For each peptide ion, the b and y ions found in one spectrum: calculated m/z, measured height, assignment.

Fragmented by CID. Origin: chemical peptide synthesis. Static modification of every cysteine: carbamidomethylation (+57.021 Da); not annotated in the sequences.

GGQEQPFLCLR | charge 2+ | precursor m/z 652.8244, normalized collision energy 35
<pre>
243.109 <35> [b3]
288.203 <38> [y2]
372.151 <98> [b4]
403.223 <11> [y6 2+]
448.234 <232> [y3]
467.252 <15> [y7 2+]
500.210 <278> [b5]
561.318 <91> [y4]
595.803 <69> [y9 2+]
597.263 <30> [b6]
624.314 <36> [y10 2+]
708.386 <34> [y5]
744.331 <53> [b7]
805.439 <999> [y6]
857.415 <149> [b8]
933.497 <172> [y7]
1017.446 <42> [b9]
1062.540 <77> [y8]
1130.530 <61> [b10]
1190.599 <3> [y9]
</pre>

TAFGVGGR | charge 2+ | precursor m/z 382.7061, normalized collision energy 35
<pre>
173.092 <338> [b2]
175.119 <3> [y1]
194.619 <1> [y4 2+]
223.130 <1> [y5 2+]
232.140 <12> [y2]
289.162 <190> [y3]
296.664 <322> [y6 2+]
320.160 <145> [b3]
332.182 <10> [y7 2+]
377.182 <4> [b4]
388.230 <51> [y4]
445.252 <310> [y5]
476.250 <117> [b5]
533.272 <6> [b6]
590.293 <1> [b7]
592.320 <999> [y6]
663.357 <11> [y7]
</pre>

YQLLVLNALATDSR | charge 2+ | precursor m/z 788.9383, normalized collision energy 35
<pre>
262.151 <270> [y2]
292.129 <193> [b2]
367.196 <5> [y7 2+]
377.178 <204> [y3]
405.213 <205> [b3]
424.217 <9> [y8 2+]
478.226 <385> [y4]
518.297 <190> [b4]
530.293 <40> [y10 2+]
549.263 <673> [y5]
617.366 <320> [b5]
643.377 <118> [y12 2+]
662.347 <368> [y6]
707.407 <52> [y13 2+]
730.450 <282> [b6]
733.384 <307> [y7]
844.493 <105> [b7]
847.427 <584> [y8]
915.530 <218> [b8]
960.511 <999> [y9]
1028.614 <400> [b9]
1059.579 <549> [y10]
1099.651 <304> [b10]
1172.663 <260> [y11]
1200.699 <218> [b11]
1285.747 <304> [y12]
1315.726 <118> [b12]
1402.758 <47> [b13]
</pre>

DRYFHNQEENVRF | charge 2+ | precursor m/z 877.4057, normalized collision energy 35
<pre>
272.135 <10> [b2]
322.187 <10> [y2]
397.196 <3> [y6 2+]
417.188 <11> [b6 2+]
421.256 <11> [y3]
435.199 <17> [b3]
461.225 <5> [y7 2+]
481.217 <14> [b7 2+]
518.246 <12> [y8 2+]
535.299 <69> [y4]
545.739 <5> [b8 2+]
582.267 <29> [b4]
586.776 <20> [y9 2+]
610.260 <26> [b9 2+]
660.310 <16> [y10 2+]
664.341 <88> [y5]
667.281 <52> [b10 2+]
716.816 <31> [b11 2+]
719.326 <32> [b5]
741.842 <22> [y11 2+]
793.384 <10> [y6]
794.866 <276> [b12 2+]
819.892 <999> [y12 2+]
833.369 <57> [b6]
921.442 <20> [y7]
961.427 <20> [b7]
1035.485 <52> [y8]
1090.470 <93> [b8]
1172.544 <39> [y9]
1219.513 <70> [b9]
1319.613 <32> [y10]
1333.556 <12> [b10]
1432.624 <9> [b11]
1482.676 <47> [y11]
</pre>

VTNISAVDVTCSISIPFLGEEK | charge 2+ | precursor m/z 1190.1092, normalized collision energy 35
<pre>
405.198 <2> [y3]
428.250 <3> [b4]
462.219 <37> [y4]
515.282 <3> [b5]
575.304 <31> [y5]
586.320 <10> [b6]
610.332 <12> [y11 2+]
685.388 <24> [b7]
690.347 <1> [y12 2+]
722.372 <12> [y6]
740.871 <1> [y13 2+]
800.415 <19> [b8]
819.425 <999> [y7]
897.453 <3> [y16 2+]
899.483 <34> [b9]
932.509 <103> [y8]
932.972 <103> [y17 2+]
976.488 <3> [y18 2+]
1000.531 <16> [b10]
1019.541 <231> [y9]
1090.051 <2> [y20 2+]
1132.625 <42> [y10]
1140.575 <1> [y21 2+]
1160.562 <20> [b11]
1219.657 <51> [y11]
1247.594 <15> [b12]
1360.678 <63> [b13]
1379.688 <61> [y12]
1447.710 <39> [b14]
1480.735 <128> [y13]
1560.794 <170> [b15]
1579.804 <30> [y14]
1657.847 <1> [b16]
1694.831 <79> [y15]
1793.899 <25> [y16]
1804.915 <6> [b17]
1864.936 <14> [y17]
1917.999 <15> [b18]
1951.968 <20> [y18]
1975.021 <2> [b19]
</pre>

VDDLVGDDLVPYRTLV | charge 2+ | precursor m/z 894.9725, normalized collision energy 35
<pre>
330.130 <6> [b3]
332.218 <2> [y3]
443.214 <18> [b4]
488.319 <18> [y4]
538.311 <1> [y9 2+]
542.282 <22> [b5]
599.304 <10> [b6]
624.335 <1> [y11 2+]
651.382 <9> [y5]
673.869 <2> [y12 2+]
714.330 <19> [b7]
729.367 <7> [b13 2+]
730.411 <38> [y13 2+]
748.435 <999> [y6]
779.891 <34> [b14 2+]
787.925 <6> [y14 2+]
829.357 <20> [b8]
836.433 <153> [b15 2+]
845.438 <16> [y15 2+]
847.504 <66> [y7]
942.441 <98> [b9]
960.588 <21> [y8]
1041.510 <433> [b10]
1075.615 <19> [y9]
1138.563 <4> [b11]
1190.642 <11> [y10]
1247.663 <92> [y11]
1301.626 <11> [b12]
1346.731 <16> [y12]
1457.727 <16> [b13]
1459.816 <2> [y13]
1558.775 <5> [b14]
1574.842 <1> [y14]
1671.859 <1> [b15]
1689.869 <1> [y15]
</pre>

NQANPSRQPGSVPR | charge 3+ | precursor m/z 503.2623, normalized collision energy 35
<pre>
175.119 <5> [y1]
186.124 <1> [y3 2+]
229.640 <2> [y4 2+]
243.109 <260> [b2]
258.150 <2> [y5 2+]
272.172 <13> [y2]
306.677 <153> [y6 2+]
314.146 <116> [b3]
370.706 <7> [y7 2+]
371.240 <11> [y3]
384.691 <55> [b7 2+]
428.189 <184> [b4]
448.720 <223> [b8 2+]
448.757 <223> [y8 2+]
458.272 <27> [y4]
492.273 <307> [y9 2+]
497.247 <150> [b9 2+]
515.294 <44> [y5]
525.757 <27> [b10 2+]
540.799 <964> [y10 2+]
569.273 <13> [b11 2+]
597.821 <636> [y11 2+]
612.274 <210> [b6]
612.346 <210> [y6]
618.808 <6> [b12 2+]
633.339 <999> [y12 2+]
697.368 <13> [y13 2+]
740.405 <38> [y7]
768.375 <8> [b7]
896.433 <44> [b8]
896.506 <44> [y8]
</pre>

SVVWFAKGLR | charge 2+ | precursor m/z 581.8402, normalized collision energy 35
<pre>
175.119 <24> [y1]
187.108 <90> [b2]
286.176 <153> [b3]
288.203 <14> [y2]
345.224 <186> [y3]
346.216 <57> [y6 2+]
439.256 <491> [y7 2+]
472.255 <99> [b4]
473.319 <157> [y4]
488.790 <999> [y8 2+]
494.784 <1> [b9 2+]
538.324 <40> [y9 2+]
544.357 <332> [y5]
619.324 <44> [b5]
690.361 <34> [b6]
691.425 <596> [y6]
818.456 <11> [b7]
875.477 <14> [b8]
877.504 <537> [y7]
976.573 <205> [y8]
988.561 <47> [b9]
1075.641 <1> [y9]
</pre>

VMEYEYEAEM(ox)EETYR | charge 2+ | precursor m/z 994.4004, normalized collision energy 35
<pre>
338.182 <105> [y2]
360.159 <62> [b3]
439.230 <316> [y3]
487.200 <3> [y7 2+]
523.222 <63> [b4]
568.273 <243> [y4]
587.240 <5> [y9 2+]
652.265 <162> [b5]
668.772 <30> [y10 2+]
697.315 <316> [y5]
733.293 <18> [y11 2+]
815.328 <344> [b6]
844.351 <486> [y6]
879.346 <150> [y13 2+]
944.371 <377> [b7]
973.393 <628> [y7]
1015.408 <150> [b8]
1044.430 <999> [y8]
1144.450 <215> [b9]
1173.473 <701> [y9]
1291.486 <158> [b10]
1336.536 <771> [y10]
1420.528 <161> [b11]
1465.579 <240> [y11]
1549.571 <211> [b12]
1628.642 <128> [y12]
1650.619 <71> [b13]
1757.685 <39> [y13]
1813.682 <59> [b14]
</pre>

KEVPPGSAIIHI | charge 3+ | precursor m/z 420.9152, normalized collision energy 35
<pre>
132.102 <124> [y1]
179.110 <18> [b3 2+]
227.637 <93> [b4 2+]
248.168 <105> [y4 2+]
258.145 <52> [b2]
269.161 <113> [y2]
276.163 <122> [b5 2+]
283.687 <122> [y5 2+]
304.674 <97> [b6 2+]
327.203 <244> [y6 2+]
348.190 <326> [b7 2+]
355.713 <295> [y7 2+]
357.213 <450> [b3]
382.245 <660> [y3]
383.708 <597> [b8 2+]
404.240 <488> [y8 2+]
440.250 <564> [b9 2+]
452.766 <369> [y9 2+]
454.266 <494> [b4]
495.329 <676> [y4]
502.300 <139> [y10 2+]
551.319 <44> [b5]
565.322 <649> [b11 2+]
566.366 <999> [y5]
608.340 <143> [b6]
653.398 <60> [y6]
695.372 <130> [b7]
710.420 <290> [y7]
766.409 <171> [b8]
807.472 <7> [y8]
879.493 <5> [b9]
1003.594 <1> [y10]
</pre>